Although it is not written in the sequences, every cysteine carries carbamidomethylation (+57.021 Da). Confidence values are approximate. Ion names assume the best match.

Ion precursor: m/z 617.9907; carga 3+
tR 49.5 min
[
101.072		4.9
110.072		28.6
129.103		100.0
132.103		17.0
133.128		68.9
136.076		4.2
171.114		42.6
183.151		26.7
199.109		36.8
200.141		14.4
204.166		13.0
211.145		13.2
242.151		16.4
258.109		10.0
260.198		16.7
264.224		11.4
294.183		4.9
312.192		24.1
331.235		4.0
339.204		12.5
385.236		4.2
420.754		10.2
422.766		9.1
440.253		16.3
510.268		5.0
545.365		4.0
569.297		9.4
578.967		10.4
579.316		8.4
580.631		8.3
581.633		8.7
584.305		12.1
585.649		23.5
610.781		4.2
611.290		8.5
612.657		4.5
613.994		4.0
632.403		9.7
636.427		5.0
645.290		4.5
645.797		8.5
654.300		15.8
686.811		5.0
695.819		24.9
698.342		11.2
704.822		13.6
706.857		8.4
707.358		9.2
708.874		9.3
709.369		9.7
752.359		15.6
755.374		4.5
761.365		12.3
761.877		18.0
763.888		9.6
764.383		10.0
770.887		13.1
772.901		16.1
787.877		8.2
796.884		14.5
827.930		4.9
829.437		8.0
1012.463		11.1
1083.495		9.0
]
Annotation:
imm(Q) 101.07
imm(H) 110.07
y1 132.10
a2 171.11
int. PI-CO 183.15
b2 199.11
int. AK 200.14
int. PI 211.15
int. IQ 242.15
int. QE 258.11
y2 260.20
b3-H2O 294.18
b3 312.19
y3 331.24
int. PIQ 339.20
y7^2 385.24
y8^2 420.75
b4 440.25
y5 545.37
b5 569.30
y16^3 584.31
b11^2 610.78
y6 632.40
b12-H2O^2 645.29
b12^2 654.30
b13-H2O^2 695.82
b6 698.34
b13^2 704.82
y13^2 706.86
y13^2 iso1 707.36
b14-H2O^2 752.36
b14^2 761.37
y14-H2O^2 761.88
y14^2 770.89
b15-H2O^2 787.88
b15^2 796.88
b9 1012.46
b10 1083.50
Candidates:
#1 TPIQEEQADAHSTLAKI: 90%
#2 PTIQEEQADAHSTLAKI: 5%
Modifications: none
Molecular formula: C79H130N22O29
Precursor error: +6.9 ppm
Explained intensity: 58%
Backbone bonds with an ion: 14 of 16
Order not shown by the fragments: Q7-D9

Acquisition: Sample source (organism): Homo sapiens. Recorded for this sample: extract: whole proteome; method: triplex SILAC (light/medium/heavy), basic reversed-phase fractionation, Q Exactive; silac mix: light DMSO, medium lenalidomide 1 uM, heavy lenalidomide 10 uM; fraction: 15. Fragmentation | HCD.